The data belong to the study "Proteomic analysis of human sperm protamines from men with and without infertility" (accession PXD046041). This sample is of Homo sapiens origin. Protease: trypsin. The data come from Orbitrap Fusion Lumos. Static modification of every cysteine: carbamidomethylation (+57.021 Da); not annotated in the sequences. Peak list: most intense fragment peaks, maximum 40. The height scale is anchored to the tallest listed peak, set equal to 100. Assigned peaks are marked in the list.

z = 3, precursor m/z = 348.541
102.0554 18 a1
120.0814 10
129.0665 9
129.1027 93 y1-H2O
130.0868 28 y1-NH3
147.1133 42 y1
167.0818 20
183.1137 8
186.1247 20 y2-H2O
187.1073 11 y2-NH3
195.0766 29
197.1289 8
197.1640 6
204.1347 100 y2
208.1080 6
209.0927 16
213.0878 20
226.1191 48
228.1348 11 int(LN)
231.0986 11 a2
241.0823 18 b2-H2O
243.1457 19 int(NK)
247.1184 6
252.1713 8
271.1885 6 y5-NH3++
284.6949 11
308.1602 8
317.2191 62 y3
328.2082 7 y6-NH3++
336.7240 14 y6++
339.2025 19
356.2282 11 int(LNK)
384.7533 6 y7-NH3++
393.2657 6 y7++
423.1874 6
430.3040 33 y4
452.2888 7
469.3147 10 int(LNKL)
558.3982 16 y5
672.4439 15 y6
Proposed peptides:
#1 EELNKLLGK 0.99
PTMs: none
Formula: C46H82N12O15
Intensity explained: 69%
Measured neutral mass: 1042.601 Da